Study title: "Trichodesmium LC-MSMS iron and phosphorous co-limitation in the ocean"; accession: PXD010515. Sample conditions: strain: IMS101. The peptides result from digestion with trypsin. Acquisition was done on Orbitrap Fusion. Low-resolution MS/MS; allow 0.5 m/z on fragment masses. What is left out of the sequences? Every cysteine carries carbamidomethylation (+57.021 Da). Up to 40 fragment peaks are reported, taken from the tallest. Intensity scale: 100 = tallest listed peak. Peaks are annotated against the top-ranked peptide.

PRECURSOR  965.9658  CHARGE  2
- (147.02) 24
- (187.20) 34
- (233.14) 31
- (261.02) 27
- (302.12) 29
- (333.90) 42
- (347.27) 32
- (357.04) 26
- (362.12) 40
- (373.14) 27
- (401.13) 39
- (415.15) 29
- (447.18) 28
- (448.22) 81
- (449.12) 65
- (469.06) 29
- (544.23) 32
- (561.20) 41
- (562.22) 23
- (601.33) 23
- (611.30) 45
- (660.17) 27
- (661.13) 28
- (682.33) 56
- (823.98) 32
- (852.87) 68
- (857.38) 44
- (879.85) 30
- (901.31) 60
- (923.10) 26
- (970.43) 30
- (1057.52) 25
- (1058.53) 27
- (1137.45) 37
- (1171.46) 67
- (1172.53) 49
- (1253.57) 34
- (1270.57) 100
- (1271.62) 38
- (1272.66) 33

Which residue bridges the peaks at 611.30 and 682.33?
Spacing 71.03 -> alanine (A), residue mass 71.04.

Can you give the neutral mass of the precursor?
The m/z less the proton mass (1.00728), all multiplied by 2, is 1929.917 Da.

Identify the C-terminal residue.
Residue: lysine (K).

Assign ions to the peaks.
147.02 = y1 +K; 347.27 = y3 +SI; 448.22 = y4 +T; 611.30 = y5 +Y; 682.33 = y6 +A; 970.43 = y8 +CQ; 1057.52 = y9 +S; 1171.46 = y10 +N; 1270.57 = y11 +V; 401.13 = b4; 661.13 = b6 +FI; 857.38 = b8-NH3; 187.20 = a2; 373.14 = a4; 1172.53 = y10 isotope; 1271.62 = y11 isotope

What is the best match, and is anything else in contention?
VDGEFIVNSCQAYTSIK
Confidence in the match: confident, 99%
Other contenders: none in contention

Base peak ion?
Identity of m/z 1270.57: y11 - the last 11 residues (VNSCQAYTSIK), charge 1+.

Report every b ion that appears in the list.
b4 and b6.

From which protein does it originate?
Ribonuclease T2 (Tery_3279, Q10ZD3), residues 25 to 41.